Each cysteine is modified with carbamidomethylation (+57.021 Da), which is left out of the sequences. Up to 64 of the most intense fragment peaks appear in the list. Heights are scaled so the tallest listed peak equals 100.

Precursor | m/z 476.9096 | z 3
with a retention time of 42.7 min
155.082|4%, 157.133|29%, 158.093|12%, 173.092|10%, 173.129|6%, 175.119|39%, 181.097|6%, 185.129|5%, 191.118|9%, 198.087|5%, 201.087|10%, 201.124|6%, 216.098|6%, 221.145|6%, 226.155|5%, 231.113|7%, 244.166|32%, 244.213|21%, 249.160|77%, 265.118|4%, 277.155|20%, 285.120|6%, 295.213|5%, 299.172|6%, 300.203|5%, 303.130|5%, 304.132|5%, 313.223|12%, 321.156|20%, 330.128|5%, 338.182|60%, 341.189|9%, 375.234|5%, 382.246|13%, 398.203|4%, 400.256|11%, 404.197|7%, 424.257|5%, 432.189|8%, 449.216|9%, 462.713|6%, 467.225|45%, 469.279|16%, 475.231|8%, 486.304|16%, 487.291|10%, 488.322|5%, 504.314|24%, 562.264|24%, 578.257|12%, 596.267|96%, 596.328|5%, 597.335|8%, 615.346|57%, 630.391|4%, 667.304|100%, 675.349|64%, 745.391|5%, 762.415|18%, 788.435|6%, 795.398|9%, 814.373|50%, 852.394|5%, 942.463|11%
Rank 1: KAISSQFAEEYR (0.99)
Mods: none
Chemical formula: C63H97N17O21
Precursor neutral mass: 1427.707 Da
Fragment annotation:
  175.119 y1
  338.182 y2
  467.225 y3
  596.267 y4
  667.304 y5
  814.373 y6
  313.223 b3
  400.256 b4
  487.291 b5
  615.346 b6
  762.415 b7
  158.093 y1-NH3
  321.156 y2-NH3
  449.216 y3-H2O
  578.257 y4-H2O
  462.713 y7-H2O^2
  295.213 b3-H2O
  382.246 b4-H2O
  469.279 b5-H2O
  597.335 b6-H2O
  299.172 b6-H2O^2
  745.391 b7-NH3
  157.133 int. AI-CO
  173.092 int. AE-CO
  173.129 int. IS-CO
  185.129 int. AI
  198.087 int. SQ-H2O
  201.087 int. AE
  201.124 int. IS
  216.098 int. SQ
  285.120 int. SSQ-H2O
  303.130 int. SSQ
  330.128 int. AEE
Looks chimeric with: YILSACPK, charge 2, m/z 476.25; its peaks: y2 244.166, b2 277.155, y3 404.197, y4 475.231, y5 562.264, y6 675.349, y7 788.435

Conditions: The analysed material came from Entamoeba histolytica HM-1:IMSS. Conditions of this sample: strain: HM-1:IMSS; material: trophozoites; genotype: HA-EhRacM overexpression; treatment: DSP crosslinking; medium: BIS medium; extract: anti-HA co-immunoprecipitation eluate. Proteolytic enzyme: trypsin. Instrument used: Orbitrap Fusion Lumos.